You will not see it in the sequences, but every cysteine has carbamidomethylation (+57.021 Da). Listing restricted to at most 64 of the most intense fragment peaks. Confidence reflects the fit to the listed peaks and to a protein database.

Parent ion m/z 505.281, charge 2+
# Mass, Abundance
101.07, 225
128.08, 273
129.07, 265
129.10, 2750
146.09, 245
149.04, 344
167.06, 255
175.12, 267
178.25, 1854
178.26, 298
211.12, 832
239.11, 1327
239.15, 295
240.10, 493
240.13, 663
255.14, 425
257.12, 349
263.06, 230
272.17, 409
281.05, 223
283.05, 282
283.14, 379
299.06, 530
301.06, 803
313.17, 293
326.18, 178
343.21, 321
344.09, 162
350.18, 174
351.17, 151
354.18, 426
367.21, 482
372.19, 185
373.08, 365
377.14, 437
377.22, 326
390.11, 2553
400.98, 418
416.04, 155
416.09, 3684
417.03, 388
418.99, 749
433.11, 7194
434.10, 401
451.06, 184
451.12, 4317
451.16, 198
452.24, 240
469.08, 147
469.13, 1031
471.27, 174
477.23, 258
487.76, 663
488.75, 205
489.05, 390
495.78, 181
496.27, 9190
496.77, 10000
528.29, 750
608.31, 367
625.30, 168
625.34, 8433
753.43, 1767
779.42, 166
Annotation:
101.07	a1
175.12	y1
239.11	b2-H2O
240.10	b2-NH3
255.14	y2-NH3
257.12	b2
272.17	y2
283.14	int. PGQ
313.17	y6²⁺
326.18	y3-NH3
343.21	y3
354.18	int. PGQA
367.21	b3-H2O
377.22	y7²⁺
471.27	y4
496.27	prec-H2O²⁺
496.77	prec-NH3²⁺
528.29	y5
608.31	y6-NH3
625.34	y6
753.43	y7
Hits:
1. QQKPGQAPR: confident
Chemical formula: C42H72N16O13; Observed mass: 1008.547 Da; Peptide ends: one end was not made by the enzyme

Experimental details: The sample originates from Homo sapiens. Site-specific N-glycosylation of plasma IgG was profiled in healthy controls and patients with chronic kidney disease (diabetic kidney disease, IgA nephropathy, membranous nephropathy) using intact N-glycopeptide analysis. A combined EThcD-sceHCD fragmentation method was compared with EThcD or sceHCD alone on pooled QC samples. The sample: material: blood plasma IgG; clinical group: healthy control. Proteolytic enzyme: trypsin. The measurements used Orbitrap Fusion Lumos as the mass spectrometer and HCD for fragmentation.